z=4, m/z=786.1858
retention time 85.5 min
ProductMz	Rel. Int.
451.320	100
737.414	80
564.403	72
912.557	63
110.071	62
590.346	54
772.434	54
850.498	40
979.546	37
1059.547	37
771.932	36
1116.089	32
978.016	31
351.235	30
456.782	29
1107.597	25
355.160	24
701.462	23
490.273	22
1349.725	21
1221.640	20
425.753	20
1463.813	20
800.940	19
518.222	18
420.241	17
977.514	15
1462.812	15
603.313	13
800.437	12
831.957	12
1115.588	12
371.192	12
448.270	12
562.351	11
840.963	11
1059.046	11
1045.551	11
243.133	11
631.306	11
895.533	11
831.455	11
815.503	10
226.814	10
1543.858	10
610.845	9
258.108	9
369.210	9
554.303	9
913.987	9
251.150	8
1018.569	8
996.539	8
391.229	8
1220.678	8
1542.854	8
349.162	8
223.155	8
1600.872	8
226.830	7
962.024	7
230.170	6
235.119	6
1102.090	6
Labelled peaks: 451.32 y1 +K(+304.21), 564.40 y2 +L, 701.46 y3 +H, 351.24 y3^2, 815.50 y4 +N, 912.56 y5 +P, 456.78 y5^2, 1542.85 y10, 771.93 y10^2, 420.24 b1 +(+304.21)-D, 590.35 b3 +GI, 737.41 b4 +F, 850.50 b5 +L, 979.55 b6 +E, 1107.60 b7 +Q, 1220.68 b8 +L, 1349.73 b9 +E, 1462.81 b10 +L, 800.44 b11^2 +H, 977.51 b14^2 +PEQ, 1059.05 b15^2 +Y, 1115.59 b16^2 +L, 895.53 y5-17, 448.27 y5-17^2, 831.46 y11-18^2, 831.96 y11-17^2, 562.35 a3, 223.16 internal LH-28, 235.12 internal HP, 243.13 internal LE, 251.15 internal LH, 258.11 internal EQ, 349.16 internal PNH, 355.16 internal PEQ, 371.19 internal LEQ, 518.22 internal PEQY, 631.31 internal PEQYL, 110.07 imm H, 772.43 y10^2 iso1, 800.94 b11^2 iso1, 978.02 b14^2 iso1, 1116.09 b16^2 iso1, 1463.81 b10 iso1, 1543.86 y10 iso1
First choice: (+304.21)-DGIFLEQLELHPEQYLPNHLK(+304.21) - almost certain, 99%
Modified residues: a TMTpro tag on the N-terminus and a TMTpro tag on K21; Chemical formula: C133[13C]14H227N31[15N]4O40; Calculated mass: 3140.7156 Da; Error: -0.5 ppm; Matched intensity: 82%; Backbone bonds with an ion: 17 of 20; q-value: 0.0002; Species: Bdellovibrio bacteriovorus; Residues the ladder does not order: G2-I3, P12-Q14

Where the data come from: Source species: Bdellovibrio bacteriovorus HD100. The digest was prepared with trypsin. What were the spectra measured on? Orbitrap Fusion Lumos.